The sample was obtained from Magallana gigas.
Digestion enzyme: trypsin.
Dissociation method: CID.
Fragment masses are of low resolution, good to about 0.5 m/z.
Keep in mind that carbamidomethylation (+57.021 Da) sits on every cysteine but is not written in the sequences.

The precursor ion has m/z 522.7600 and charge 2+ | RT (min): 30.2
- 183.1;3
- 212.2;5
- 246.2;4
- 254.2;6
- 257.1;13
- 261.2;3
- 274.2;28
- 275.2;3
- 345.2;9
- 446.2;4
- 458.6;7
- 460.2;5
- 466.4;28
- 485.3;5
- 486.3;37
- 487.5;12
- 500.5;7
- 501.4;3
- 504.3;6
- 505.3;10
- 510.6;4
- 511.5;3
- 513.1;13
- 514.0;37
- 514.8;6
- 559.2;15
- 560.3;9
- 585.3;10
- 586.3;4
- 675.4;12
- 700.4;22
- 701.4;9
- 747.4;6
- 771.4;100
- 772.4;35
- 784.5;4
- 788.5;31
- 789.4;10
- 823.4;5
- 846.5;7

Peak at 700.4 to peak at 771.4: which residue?
Between the peaks lies a gap of 71.0, matching alanine (A), for which the residue mass is 71.0.

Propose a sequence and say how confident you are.
1. LCADVPAGGGK: high

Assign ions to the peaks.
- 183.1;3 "unknown"
- 212.2;5 "unknown"
- 246.2;4 "a2"
- 254.2;6 "unknown"
- 257.1;13 "b2-NH3"
- 261.2;3 "y3"
- 274.2;28 "b2"
- 275.2;3 "unknown"
- 345.2;9 "b3"
- 446.2;4 "unknown"
- 458.6;7 "unknown"
- 460.2;5 "b4"
- 466.4;28 "y10²⁺"
- 485.3;5 "unknown"
- 486.3;37 "y6"
- 487.5;12 "unknown"
- 500.5;7 "unknown"
- 501.4;3 "unknown"
- 504.3;6 "unknown"
- 505.3;10 "unknown"
- 510.6;4 "unknown"
- 511.5;3 "unknown"
- 513.1;13 "unknown"
- 514.0;37 "precursor-H2O²⁺"
- 514.8;6 "unknown"
- 559.2;15 "b5"
- 560.3;9 "unknown"
- 585.3;10 "y7"
- 586.3;4 "y7 13C"
- 675.4;12 "unknown"
- 700.4;22 "y8"
- 701.4;9 "y8 13C"
- 747.4;6 "unknown"
- 771.4;100 "y9"
- 772.4;35 "y9 13C"
- 784.5;4 "b8"
- 788.5;31 "unknown"
- 789.4;10 "unknown"
- 823.4;5 "b9-H2O"
- 846.5;7 "unknown"